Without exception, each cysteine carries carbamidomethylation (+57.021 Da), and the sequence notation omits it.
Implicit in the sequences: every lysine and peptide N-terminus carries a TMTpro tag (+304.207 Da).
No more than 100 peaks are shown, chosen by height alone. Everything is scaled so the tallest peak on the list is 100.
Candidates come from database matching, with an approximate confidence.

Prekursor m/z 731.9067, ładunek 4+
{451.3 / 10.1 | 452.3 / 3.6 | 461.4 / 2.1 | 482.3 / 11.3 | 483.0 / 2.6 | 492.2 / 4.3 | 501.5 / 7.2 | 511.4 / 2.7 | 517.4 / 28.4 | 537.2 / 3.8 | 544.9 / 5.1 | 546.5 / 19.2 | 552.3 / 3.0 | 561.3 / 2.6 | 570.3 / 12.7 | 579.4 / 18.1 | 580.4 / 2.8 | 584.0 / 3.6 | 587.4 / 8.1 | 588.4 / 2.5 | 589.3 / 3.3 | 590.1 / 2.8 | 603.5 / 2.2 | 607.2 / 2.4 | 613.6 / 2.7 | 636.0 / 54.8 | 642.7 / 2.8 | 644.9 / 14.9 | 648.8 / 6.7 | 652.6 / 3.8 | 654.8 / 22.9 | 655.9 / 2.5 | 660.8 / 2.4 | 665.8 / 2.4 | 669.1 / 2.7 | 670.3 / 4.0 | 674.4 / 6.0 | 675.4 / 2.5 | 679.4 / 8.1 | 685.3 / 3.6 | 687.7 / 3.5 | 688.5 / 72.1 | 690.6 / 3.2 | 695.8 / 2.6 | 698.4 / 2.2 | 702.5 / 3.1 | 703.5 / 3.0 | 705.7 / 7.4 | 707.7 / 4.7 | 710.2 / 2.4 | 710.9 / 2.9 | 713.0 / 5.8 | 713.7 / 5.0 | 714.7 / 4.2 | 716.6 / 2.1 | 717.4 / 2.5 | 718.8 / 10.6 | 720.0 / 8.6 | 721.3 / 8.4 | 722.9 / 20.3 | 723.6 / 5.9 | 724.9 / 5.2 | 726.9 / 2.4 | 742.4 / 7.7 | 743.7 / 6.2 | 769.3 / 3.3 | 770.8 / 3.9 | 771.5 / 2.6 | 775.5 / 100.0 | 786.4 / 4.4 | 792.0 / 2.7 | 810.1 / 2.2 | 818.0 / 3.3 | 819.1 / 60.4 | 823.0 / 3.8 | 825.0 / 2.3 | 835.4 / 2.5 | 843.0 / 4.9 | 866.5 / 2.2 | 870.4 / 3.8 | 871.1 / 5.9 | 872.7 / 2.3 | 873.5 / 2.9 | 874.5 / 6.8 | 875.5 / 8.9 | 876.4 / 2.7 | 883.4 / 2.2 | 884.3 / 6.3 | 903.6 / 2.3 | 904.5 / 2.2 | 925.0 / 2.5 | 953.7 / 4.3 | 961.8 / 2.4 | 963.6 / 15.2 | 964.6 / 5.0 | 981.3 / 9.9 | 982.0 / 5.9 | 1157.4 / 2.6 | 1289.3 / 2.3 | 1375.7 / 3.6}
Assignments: 451.3 y1 +K, 963.6 y5, 482.3 y5 2+, 775.5 y8 2+ +PGK, 819.1 y9 2+ +S, 546.5 y9 3+, 875.5 y10 2+ +L, 769.3 b4, 870.4 b5 +T, 644.9 b9 2+, 1375.7 b10 +S, 688.5 b10 2+, 981.3 b13 2+ +PGK, 636.0 b9-H2O 2+, 679.4 b10-H2O 2+, 452.3 y1 isotope, 964.6 y5 isotope
Match: SFTETMSSLSPGKPWQTK
Est. probability: 98%
Mods: only the fixed ones
Error: +1.4 ppm
Bond coverage: 7 of 17
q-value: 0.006
Source protein: MYG1 exonuclease (MYG1, Q9HB07)
Location: 111-128
Species: Homo sapiens
Precursor neutral mass: 2923.598 Da
Residues whose order the peaks leave open: S1-E4, M6-S8, P11-K13, P14-T17

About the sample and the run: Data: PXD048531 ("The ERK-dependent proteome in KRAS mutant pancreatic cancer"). The sample analysed here came from Homo sapiens. The sample: material: cultured cells; health: pancreatic ductal adenocarcinoma (KRAS mutant); extract: total peptides (global proteome); multiplexed conditions: SCH772984 1 uM vs vehicle (DMSO), 1 h and 24 h; fraction: 8. Proteolysis: trypsin. These are CID spectra acquired on Orbitrap Fusion Lumos. Low-resolution MS/MS; allow 0.5 m/z on fragment masses.